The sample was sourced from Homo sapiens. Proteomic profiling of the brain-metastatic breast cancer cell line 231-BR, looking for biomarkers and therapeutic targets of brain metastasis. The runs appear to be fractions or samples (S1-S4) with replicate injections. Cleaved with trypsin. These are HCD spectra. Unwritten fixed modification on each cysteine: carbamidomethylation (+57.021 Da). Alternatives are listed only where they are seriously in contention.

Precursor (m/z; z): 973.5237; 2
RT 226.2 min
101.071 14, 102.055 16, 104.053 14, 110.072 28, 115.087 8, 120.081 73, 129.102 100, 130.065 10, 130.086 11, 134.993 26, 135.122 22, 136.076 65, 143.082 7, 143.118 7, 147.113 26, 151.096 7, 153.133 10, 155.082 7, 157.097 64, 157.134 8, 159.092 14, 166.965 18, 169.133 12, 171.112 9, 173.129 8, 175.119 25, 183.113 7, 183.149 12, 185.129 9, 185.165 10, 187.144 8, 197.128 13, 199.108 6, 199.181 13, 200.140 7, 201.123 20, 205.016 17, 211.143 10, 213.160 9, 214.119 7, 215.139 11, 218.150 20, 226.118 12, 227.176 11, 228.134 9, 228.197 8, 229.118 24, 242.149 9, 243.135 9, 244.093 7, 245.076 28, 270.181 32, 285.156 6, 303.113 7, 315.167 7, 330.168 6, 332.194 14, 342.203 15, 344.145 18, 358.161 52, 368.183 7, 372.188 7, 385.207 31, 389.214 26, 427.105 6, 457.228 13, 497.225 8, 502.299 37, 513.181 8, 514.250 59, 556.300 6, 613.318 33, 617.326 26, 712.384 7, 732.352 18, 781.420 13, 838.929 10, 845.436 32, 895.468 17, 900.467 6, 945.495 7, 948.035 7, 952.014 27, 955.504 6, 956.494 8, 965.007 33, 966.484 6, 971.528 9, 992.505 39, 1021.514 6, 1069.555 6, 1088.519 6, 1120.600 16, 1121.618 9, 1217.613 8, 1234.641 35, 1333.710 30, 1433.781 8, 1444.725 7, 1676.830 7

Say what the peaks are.
a1 = 129.102, imm F = 120.081, b1 = 157.097, b4 = 514.250, int. IDE = 358.161, y9 = 992.505, y5 = 502.299, y11 = 1234.641, b5 = 613.318, prec-17^2 = 965.007, y8 = 845.436, b2 = 270.181, b3 = 385.207, y12 = 1333.710, int. DE = 245.076, y4 = 389.214, y6 = 617.326, y1 = 147.113, int. ID = 229.118, y2-17 = 201.123, y2 = 218.150, y7 = 732.352, int. DEV = 344.145, y16^2 = 895.468, imm E = 102.055, y10 = 1120.600, y3 = 332.194, int. IDEV = 457.228, y14^2 = 781.420, y1-17 = 130.086, y15^2 = 838.929, int. LG = 171.112, y11-17 = 1217.613, y4-17 = 372.188, y3-17 = 315.167, y2-18 = 200.140, b12 = 1444.725, int. LG-28 = 143.118, b6 = 712.384, int. VN = 214.119, int. LGN = 285.156, b16^2 = 900.467

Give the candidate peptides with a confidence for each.
[+43.0058]-IIDEVVNKFLDDLGNAK (good, 90%)

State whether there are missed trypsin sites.
The chain stayed uncut after K8, which makes 1.